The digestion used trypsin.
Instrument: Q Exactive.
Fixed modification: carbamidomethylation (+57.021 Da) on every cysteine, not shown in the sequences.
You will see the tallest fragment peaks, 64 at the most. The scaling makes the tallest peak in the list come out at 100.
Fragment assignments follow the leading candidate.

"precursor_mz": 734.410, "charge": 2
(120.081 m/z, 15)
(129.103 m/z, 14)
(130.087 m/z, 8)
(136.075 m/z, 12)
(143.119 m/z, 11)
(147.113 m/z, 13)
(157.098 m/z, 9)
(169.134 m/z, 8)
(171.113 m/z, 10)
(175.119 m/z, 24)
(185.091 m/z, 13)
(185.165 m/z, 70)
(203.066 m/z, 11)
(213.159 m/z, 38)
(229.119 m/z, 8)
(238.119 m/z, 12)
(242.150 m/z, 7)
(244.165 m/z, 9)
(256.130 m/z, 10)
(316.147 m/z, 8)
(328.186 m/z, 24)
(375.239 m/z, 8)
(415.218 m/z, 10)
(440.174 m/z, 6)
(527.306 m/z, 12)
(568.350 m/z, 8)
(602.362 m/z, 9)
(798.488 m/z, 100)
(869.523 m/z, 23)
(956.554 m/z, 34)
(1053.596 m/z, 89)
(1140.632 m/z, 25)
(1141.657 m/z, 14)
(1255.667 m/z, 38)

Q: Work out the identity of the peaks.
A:
mz,ion
157.098,SP-CO internal
175.119,y(1)+
185.091,SP internal
185.165,a(2)+
203.066,DS internal
213.159,b(2)+
229.119,LD internal
238.119,PSA-H2O internal
256.130,PSA internal
316.147,LDS internal
328.186,b(3)+
375.239,y(3)+
415.218,b(4)+
527.306,y(10)++
602.362,y(5)+
798.488,y(7)+
869.523,y(8)+
956.554,y(9)+
1053.596,y(10)+
1140.632,y(11)+
1255.667,y(12)+

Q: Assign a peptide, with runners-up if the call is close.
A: VLDSPSAPVNLTVR (confidence 0.99)

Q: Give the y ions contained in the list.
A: y1, y3, y5, y7, y8, y9, y10, y11 and y12.

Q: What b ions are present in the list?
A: b2, b3 and b4.

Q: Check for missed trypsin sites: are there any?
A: No, none.